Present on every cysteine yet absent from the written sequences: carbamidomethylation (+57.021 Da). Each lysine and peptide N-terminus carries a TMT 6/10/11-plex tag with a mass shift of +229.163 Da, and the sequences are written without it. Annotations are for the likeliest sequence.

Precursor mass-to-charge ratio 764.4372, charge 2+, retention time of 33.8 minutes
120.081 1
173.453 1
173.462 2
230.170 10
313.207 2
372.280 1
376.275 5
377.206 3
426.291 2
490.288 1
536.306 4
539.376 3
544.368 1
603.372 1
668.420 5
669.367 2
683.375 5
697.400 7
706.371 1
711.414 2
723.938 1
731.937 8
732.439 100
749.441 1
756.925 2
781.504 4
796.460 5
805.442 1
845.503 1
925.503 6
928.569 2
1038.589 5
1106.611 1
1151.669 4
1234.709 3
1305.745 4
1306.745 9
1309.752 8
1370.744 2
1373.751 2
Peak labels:
m/z 376.275: y1 +K
m/z 536.306: y2 +C
m/z 683.375: y3 +F
m/z 796.460: y4 +L
m/z 925.503: y5 +E
m/z 1038.589: y6 +L
m/z 1151.669: y7 +L
m/z 377.206: b1 +M[+15.9949]
m/z 490.288: b2 +L
m/z 603.372: b3 +L
m/z 845.503: b5 +EL
m/z 426.291: b2-64
m/z 539.376: b3-64
m/z 668.420: b4-64
m/z 781.504: b5-64
m/z 928.569: b6-64
m/z 732.439: prec-64^2
m/z 120.081: imm(F)
m/z 230.170: whole tag
Candidate: M[+15.9949]LLELFCK
Confidence: very high, 99%
Other candidates: none
Monoisotopic mass: 1526.8606 Da
Share of listed intensity explained: 72%
Backbone bonds with an ion: 7 of 7
From protein: Glutathione S-transferase omega-2 (GSTO2, Q9H4Y5)
Residues: 115-122
Protein's organism: Homo sapiens
Observed mass: 1526.860 Da

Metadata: In terms of species, the sample is from Homo sapiens. Recorded for this sample: material: sperm from semen; clinical group: normal. The enzyme used for digestion was trypsin. Recorded with HCD fragmentation (instrument: Orbitrap Fusion).